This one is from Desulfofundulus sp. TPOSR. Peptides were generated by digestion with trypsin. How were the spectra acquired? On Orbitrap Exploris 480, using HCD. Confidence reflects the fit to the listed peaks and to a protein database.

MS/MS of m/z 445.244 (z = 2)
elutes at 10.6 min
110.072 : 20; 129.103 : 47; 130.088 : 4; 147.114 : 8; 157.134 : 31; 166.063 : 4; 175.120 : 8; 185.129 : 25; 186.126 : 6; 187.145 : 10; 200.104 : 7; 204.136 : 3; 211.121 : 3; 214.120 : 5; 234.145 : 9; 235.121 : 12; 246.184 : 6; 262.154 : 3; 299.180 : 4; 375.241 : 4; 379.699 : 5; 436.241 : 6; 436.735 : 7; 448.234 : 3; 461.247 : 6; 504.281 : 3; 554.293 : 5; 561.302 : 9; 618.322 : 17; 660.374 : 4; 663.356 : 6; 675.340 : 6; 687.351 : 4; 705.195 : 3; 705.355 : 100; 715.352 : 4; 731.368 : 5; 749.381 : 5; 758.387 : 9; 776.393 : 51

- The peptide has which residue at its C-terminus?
  Arginine, written R.

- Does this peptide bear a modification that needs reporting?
  Modifications to report: none.

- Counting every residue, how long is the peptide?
  Residue count: 9.

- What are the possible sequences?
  {"IASGGELSR": "firm, 99%"}

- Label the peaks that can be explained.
  157.134 = a2, 175.120 = y1, 185.129 = b2, 262.154 = y2, 375.241 = y3, 379.699 = y8-H2O(2+), 436.241 = precursor-H2O(2+), 504.281 = y4, 561.302 = y5, 618.322 = y6, 687.351 = y7-H2O, 705.355 = y7, 758.387 = y8-H2O, 776.393 = y8

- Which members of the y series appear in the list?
  y1, y2, y3, y4, y5, y6, y7 and y8.